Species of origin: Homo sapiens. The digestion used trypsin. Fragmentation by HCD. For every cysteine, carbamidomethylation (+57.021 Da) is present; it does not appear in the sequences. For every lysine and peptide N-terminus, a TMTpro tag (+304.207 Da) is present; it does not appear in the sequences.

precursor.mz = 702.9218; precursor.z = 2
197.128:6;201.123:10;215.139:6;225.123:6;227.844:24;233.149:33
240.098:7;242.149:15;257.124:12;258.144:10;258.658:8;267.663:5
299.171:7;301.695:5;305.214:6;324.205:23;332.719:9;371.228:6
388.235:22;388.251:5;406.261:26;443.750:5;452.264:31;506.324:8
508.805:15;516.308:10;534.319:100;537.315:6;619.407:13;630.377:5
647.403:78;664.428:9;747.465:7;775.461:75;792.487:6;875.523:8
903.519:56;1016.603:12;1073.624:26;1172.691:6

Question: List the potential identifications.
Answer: {"TQLQQLGVTL": 0.99}

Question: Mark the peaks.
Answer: y2 233.149, y6 630.377, b1 406.261, b2 534.319, b3 647.403, b4 775.461, b5 903.519, b6 1016.603, b7 1073.624, b8 1172.691, y2-H2O 215.139, y4-H2O 371.228, b2-H2O 516.308, a2 506.324, a3 619.407, a4 747.465, a5 875.523, int(VT) 201.123, int(QL) 242.149, int(QQ) 257.124, int(GVT) 258.144, int(QLG) 299.171, tag ion 305.214

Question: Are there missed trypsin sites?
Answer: It has none.

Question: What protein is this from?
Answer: Nucleoporin p54 (NUP54, Q7Z3B4), residues 272 to 281.